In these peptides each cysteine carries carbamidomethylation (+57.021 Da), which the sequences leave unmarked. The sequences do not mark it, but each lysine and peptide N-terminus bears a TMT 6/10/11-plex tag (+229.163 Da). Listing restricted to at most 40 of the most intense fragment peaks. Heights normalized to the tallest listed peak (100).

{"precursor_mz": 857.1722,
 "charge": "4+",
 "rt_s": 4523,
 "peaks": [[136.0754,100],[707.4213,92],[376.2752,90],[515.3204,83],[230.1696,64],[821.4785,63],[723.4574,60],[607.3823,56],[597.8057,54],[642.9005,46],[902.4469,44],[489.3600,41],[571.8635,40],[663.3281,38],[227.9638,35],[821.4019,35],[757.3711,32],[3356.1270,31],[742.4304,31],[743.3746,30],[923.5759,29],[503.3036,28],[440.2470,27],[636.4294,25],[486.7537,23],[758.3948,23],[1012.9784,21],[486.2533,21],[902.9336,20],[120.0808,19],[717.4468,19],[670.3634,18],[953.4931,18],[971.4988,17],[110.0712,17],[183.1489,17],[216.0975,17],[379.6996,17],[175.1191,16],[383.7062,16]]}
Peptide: GHLDNISNNMFIGATNYENNEMNNIK
Chance of being right: 90%
Molecular formula: C140[13C]8H231N39[15N]2O48S2 | Calculated mass: 3424.6546 Da | Precursor error: +1.5 ppm | Matched intensity: 33% | Observed mass: 3424.660 Da | Residues whose order the peaks leave open: G1-N5, S7-N9, F11-M22
Fragment assignments: 110.0712 = immonium H, 120.0808 = immonium F, 136.0754 = immonium Y, 230.1696 = cleaved tag, 376.2752 = y1, 383.7062 = b5^2, 440.2470 = b6^2, 489.3600 = y2, 597.8057 = b9^2, 663.3281 = b10^2, 717.4468 = y4

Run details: The sample was prepared from Drosophila melanogaster. 18-24 h embryos lysed in NP40 buffer; anti-HA magnetic bead IP; methanol/chloroform precipitation, trypsin digestion, TMT10plex labelling, pooled; MudPIT (C18/SCX) nanoLC-MS/MS with data-dependent HCD on Orbitrap. Recorded for this sample: material: embryos; time: 18-24 h after egg laying; extract: anti-HA immunoprecipitation; mixed conditions: BRWD3-HA IP and Oregon-R control IP, 3 replicates each. Protein digestion was performed with trypsin. Setup: Orbitrap Fusion, HCD.